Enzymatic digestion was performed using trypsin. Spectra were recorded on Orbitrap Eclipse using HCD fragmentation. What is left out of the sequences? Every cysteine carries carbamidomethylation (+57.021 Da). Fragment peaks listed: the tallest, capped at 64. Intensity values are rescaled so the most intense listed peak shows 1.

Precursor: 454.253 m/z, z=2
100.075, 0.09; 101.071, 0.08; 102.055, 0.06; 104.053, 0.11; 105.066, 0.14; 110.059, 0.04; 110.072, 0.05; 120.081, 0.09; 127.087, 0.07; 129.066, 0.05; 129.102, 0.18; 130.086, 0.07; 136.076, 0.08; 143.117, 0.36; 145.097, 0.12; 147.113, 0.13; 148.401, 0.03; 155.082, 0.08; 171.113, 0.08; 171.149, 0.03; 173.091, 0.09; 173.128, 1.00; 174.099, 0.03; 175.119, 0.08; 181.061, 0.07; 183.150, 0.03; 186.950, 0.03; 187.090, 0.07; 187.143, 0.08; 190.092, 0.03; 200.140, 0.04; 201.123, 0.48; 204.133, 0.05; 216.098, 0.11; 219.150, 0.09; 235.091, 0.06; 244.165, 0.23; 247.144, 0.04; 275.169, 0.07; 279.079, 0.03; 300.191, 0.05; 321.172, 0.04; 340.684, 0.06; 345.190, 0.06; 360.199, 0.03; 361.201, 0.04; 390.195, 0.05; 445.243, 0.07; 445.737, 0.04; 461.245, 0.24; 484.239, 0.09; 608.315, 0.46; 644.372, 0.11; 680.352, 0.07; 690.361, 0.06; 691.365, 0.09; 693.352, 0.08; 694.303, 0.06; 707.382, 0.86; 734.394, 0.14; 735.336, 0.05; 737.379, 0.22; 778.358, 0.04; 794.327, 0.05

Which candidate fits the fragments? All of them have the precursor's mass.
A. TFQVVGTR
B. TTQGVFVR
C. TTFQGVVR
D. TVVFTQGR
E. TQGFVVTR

The answer is TVVFTQGR, option D. Matched ions (b and y): 1 for A, 1 for B, 1 for C, 7 for D and 1 for E.

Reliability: almost certain
Peak assignments: y1 175.119 | y3 360.199 | y4 461.245 | y5 608.315 | y6 707.382 | b2 201.123 | b3 300.191 | y6-NH3 690.361 | y6-H2O^2 345.190 | a2 173.128 | precursor-H2O^2 445.243 | precursor-NH3^2 445.737 | int. VF-CO 219.150 | int. VF 247.144 | imm Q 101.071 | imm F 120.081